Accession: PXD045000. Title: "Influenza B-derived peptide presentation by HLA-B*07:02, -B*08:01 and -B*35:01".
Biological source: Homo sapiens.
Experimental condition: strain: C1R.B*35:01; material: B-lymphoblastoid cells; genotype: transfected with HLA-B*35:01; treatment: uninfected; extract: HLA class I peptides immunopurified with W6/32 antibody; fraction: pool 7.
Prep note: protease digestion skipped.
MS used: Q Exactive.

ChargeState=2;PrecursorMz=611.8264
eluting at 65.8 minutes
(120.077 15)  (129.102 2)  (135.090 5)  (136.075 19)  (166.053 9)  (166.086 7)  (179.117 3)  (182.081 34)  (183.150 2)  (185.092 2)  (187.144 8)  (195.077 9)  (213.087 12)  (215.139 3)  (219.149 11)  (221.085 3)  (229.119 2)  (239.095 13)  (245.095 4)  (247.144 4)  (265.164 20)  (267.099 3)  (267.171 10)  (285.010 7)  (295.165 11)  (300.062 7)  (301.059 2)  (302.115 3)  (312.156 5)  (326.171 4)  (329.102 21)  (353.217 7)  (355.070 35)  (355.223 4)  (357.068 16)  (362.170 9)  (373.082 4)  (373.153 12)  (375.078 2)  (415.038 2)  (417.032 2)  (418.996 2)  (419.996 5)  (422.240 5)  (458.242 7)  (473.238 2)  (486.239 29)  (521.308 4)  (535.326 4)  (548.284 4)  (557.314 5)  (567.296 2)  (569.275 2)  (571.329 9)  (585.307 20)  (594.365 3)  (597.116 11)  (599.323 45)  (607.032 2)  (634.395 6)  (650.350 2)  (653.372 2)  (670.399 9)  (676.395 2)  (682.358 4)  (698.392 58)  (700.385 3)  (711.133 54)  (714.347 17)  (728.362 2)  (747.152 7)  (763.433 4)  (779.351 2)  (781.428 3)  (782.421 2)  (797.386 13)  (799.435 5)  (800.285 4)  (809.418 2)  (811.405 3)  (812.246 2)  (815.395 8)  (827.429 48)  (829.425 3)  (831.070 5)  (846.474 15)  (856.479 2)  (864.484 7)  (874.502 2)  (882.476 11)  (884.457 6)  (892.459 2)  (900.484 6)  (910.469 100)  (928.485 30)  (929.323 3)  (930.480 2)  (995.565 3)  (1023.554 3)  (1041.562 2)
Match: LPM[Oxidation]GALVETIY (confidence 99%)
Modified residues: oxidation on M3; Matched intensity: 49%; Bonds covered: 6 of 10; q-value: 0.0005; Protein's organism: Homo sapiens
Matched peaks:
- imm(Y), 136.075
- y1, 182.081
- a2, 183.150
- y2, 295.165
- PM[Oxidation]G internal, 302.115
- PM[Oxidation]GA internal, 373.153
- b5-CH4SO, 422.240
- a5, 458.242
- b5, 486.239
- b6-CH4SO, 535.326
- a6, 571.329
- PM[Oxidation]GALV internal, 585.307
- b6, 599.323
- b7-CH4SO, 634.395
- a7, 670.399
- b7, 698.392
- b8-CH4SO, 763.433
- a8, 799.435
- b8-H2O, 809.418
- b8, 827.429
- b9-CH4SO, 864.484
- a9, 900.484
- b9-H2O, 910.469
- b9, 928.485
- b10-H2O, 1023.554
- b10, 1041.562